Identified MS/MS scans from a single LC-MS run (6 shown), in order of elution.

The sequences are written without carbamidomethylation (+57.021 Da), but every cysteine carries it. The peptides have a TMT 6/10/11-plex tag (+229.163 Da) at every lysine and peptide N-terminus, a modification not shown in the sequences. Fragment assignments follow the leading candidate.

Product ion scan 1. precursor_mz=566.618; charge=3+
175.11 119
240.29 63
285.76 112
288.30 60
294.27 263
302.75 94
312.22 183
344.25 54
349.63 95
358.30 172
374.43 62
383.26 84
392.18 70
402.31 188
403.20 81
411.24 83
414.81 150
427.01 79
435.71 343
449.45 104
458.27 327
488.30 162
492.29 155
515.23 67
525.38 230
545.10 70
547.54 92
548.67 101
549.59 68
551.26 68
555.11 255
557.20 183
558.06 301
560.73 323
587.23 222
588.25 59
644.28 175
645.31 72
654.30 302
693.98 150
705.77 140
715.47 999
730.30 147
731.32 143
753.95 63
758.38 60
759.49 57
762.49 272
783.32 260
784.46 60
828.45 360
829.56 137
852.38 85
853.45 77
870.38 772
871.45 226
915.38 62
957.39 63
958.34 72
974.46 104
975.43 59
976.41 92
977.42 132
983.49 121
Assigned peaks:
715.47,b4
870.38,y7
828.45,b5
435.71,y7^2
458.27,b2 or b6^2
560.73,parent-H2O^3
654.30,y5
762.49,b11^2
294.27,y2-H2O or b3^2
783.32,y6
525.38,y4
871.45,y7 M+1
587.23,b3 or b8^2
312.22,y2
644.28,b9^2
492.29,y8^2
693.98,b10^2
829.56,b5 M+1
983.49,y8
175.11,y1
449.45,b6-H2O^2
852.38,y7-H2O
383.26,y6-H2O^2
411.24,y3
392.18,y6^2
915.38,b6
784.46,y6 M+1
344.25,b1
Possible sequences:
1. NNEQISEENVHR: secure, 99%
Elemental formula: C66[13C]4H113N22[15N]O26
Calculated mass: 1696.8332 Da
Backbone bonds with an ion: 9 of 11
Stretches of unproven order: N2-Q4

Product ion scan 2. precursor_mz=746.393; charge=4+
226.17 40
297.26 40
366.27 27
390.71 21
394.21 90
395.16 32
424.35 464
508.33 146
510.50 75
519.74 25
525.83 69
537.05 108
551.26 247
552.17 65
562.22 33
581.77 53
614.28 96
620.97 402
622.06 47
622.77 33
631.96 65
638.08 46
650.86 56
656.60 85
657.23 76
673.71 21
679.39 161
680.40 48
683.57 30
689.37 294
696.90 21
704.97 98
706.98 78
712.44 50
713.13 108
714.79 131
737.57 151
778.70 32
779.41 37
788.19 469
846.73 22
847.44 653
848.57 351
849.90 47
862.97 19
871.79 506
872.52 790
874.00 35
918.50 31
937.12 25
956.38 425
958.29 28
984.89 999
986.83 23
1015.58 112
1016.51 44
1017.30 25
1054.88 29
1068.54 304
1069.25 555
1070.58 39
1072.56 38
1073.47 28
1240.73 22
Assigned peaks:
984.89,b18^2
847.44,y9
871.79,b15^2
788.19,b13^2
424.35,y9^2
956.38,b17^2
620.97,y14^2
848.57,y9 M+1
1068.54,b20^2
551.26,y5
679.39,y7
737.57,b12^2
508.33,y11^2
1015.58,y11
537.05,y12^2
704.97,y16^2
656.60,y15^2
510.50,b8^2
552.17,y5 M+1
680.40,y7 M+1
1016.51,y11 M+1
1072.56,y12
918.50,y10
1073.47,y12 M+1
366.27,y3-NH3
1240.73,y14
390.71,b5^2
Possible sequences:
1. SSGYRPAAPQTQTPAPAGPAPAGAPAAHR: secure, 99%
Elemental formula: C127[13C]4H205N40[15N]O39
Calculated mass: 2981.5423 Da
Backbone bonds with an ion: 12 of 28
Stretches of unproven order: S1-R5, P6-A8, P9-Q12, P16-A17, P21-A22, G23-A24, P25-R29

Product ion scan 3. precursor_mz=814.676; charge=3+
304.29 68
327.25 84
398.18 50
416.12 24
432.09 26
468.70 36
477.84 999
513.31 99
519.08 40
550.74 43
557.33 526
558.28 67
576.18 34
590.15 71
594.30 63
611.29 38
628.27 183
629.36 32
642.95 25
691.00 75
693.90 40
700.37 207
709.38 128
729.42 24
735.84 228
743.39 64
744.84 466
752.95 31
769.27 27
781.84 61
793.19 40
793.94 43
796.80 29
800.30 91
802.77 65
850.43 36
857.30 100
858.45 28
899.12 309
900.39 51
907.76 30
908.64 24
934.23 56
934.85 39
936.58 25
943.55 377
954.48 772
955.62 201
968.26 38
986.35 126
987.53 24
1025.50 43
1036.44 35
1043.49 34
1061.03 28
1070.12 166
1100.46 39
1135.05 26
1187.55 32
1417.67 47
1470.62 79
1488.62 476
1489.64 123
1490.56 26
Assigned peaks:
477.84,y10^2
954.48,y10
557.33,y5
1488.62,b12
744.84,b12^2
943.55,b17^2
899.12,b5 or b16-H2O^2
735.84,b12-H2O^2
700.37,y15^2 or b11-H2O^2
955.62,y10 M+1
628.27,y6 or y13^2
1070.12,b20^2
709.38,b11^2
986.35,b6
1489.64,b12 M+1
857.30,y9
513.31,y11^2
800.30,y8
304.29,y2
743.39,y7
398.18,b2-H2O
1417.67,b11
1025.50,y11
1100.46,b8
611.29,y6-NH3
968.26,b6-H2O
850.43,b15^2
576.18,b3
1043.49,b7
1187.55,b9
907.76,b16^2
858.45,y9 M+1
416.12,b2
987.53,b6 M+1
Possible sequences:
1. EGCCYSGGSDDAPGGDAPGVER: secure, 99%
Elemental formula: C94[13C]4H149N28[15N]O40S2
Calculated mass: 2441.0063 Da
Backbone bonds with an ion: 14 of 21
Stretches of unproven order: E1-G2, C4-S6, P18-V20, E21-R22

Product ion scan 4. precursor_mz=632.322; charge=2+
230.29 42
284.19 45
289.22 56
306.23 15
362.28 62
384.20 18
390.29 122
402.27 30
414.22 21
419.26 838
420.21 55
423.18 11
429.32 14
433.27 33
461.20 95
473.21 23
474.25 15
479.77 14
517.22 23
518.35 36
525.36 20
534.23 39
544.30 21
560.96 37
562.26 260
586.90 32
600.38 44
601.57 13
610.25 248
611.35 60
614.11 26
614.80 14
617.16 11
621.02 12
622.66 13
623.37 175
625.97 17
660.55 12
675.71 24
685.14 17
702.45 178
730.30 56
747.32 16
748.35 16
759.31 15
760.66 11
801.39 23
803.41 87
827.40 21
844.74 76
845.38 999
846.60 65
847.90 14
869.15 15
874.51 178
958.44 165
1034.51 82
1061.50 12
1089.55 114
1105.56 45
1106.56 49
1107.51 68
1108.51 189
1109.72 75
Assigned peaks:
845.38,b6
419.26,y3
562.26,b3
702.45,y6
874.51,y8
623.37,parent-H2O^2
958.44,b7
390.29,b1
1089.55,b8
461.20,b2
803.41,y7
362.28,a1
289.22,y2-NH3
730.30,b5
420.21,y3 M+1
433.27,a2
517.22,y4-NH3
544.30,b3-H2O
827.40,b6-H2O
Possible sequences:
1. CATPADIMR: secure, 99%
Elemental formula: C49[13C]4H91N14[15N]O16S2
Calculated mass: 1262.6314 Da
Backbone bonds with an ion: 7 of 8
Stretches of unproven order: P4-A5

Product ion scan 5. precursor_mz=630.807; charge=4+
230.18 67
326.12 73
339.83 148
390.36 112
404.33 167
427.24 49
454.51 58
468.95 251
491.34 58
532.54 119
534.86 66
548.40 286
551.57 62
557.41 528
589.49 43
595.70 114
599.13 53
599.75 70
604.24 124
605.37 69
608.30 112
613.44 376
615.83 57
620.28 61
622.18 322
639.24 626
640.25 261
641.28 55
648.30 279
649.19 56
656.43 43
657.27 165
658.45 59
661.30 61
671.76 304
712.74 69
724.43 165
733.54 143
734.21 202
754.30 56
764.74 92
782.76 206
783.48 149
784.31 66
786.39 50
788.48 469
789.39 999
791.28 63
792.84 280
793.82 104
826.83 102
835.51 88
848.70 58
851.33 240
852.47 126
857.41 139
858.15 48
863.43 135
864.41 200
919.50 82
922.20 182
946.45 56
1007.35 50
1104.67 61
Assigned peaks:
789.39,b4-H2O
639.24,y4
557.41,b9^3
613.44,b7^2
671.76,b12^3
792.84,y10^2
640.25,y4 M+1
468.95,b5^2
851.33,y6
782.76,b14^3
922.20,y12^2
404.33,b4^2
657.27,b8^2
339.83,b3^2
857.41,y11^2
852.47,y6 M+1
835.51,b9^2
919.50,b5-NH3
661.30,b3-NH3
491.34,y3-NH3
754.30,y5
Possible sequences:
1. RYEEECESKPDMWFR: secure, 99%
Elemental formula: C105[13C]8H168N26[15N]2O33S2
Calculated mass: 2519.1979 Da
Backbone bonds with an ion: 10 of 14
Stretches of unproven order: R1-E3, C6-E7, W13-F14

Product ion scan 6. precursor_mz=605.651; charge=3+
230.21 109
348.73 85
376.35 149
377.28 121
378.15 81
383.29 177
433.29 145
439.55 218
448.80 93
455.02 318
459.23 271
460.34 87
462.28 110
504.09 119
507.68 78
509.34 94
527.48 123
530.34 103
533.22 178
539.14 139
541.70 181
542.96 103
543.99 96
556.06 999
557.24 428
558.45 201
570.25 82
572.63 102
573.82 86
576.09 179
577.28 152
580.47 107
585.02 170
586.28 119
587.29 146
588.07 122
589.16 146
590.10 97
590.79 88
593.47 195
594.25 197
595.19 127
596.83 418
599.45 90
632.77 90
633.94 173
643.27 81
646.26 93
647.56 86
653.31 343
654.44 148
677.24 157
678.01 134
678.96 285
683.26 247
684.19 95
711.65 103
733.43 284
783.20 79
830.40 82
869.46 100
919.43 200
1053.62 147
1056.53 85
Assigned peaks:
733.43,y6
919.43,y7
541.70,b7^2
533.22,y4
677.24,b10^2
462.28,y3
646.26,y5
448.80,b6^2
348.73,b4^2
783.20,b5
507.68,y8-H2O^2
Possible sequences:
1. AHEESIWSIAWTR: secure, 99%
Elemental formula: C80[13C]4H124N21[15N]O23
Calculated mass: 1813.9314 Da
Backbone bonds with an ion: 7 of 12
Stretches of unproven order: A1-E4, W11-R13

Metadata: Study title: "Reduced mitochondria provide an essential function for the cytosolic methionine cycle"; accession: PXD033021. The material is from Paratrimastix pyriformis. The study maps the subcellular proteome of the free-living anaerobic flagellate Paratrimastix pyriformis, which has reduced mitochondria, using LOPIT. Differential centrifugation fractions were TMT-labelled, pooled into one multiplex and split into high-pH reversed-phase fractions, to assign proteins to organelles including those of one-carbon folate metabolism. Recorded for this sample: material: cells; tmt channels: differential centrifugation subcellular fractions (LOPIT). Peptides were produced with trypsin as the protease. Instrument: Orbitrap Fusion (fragmentation by CID). Expect fragment mass errors of up to 0.5 m/z.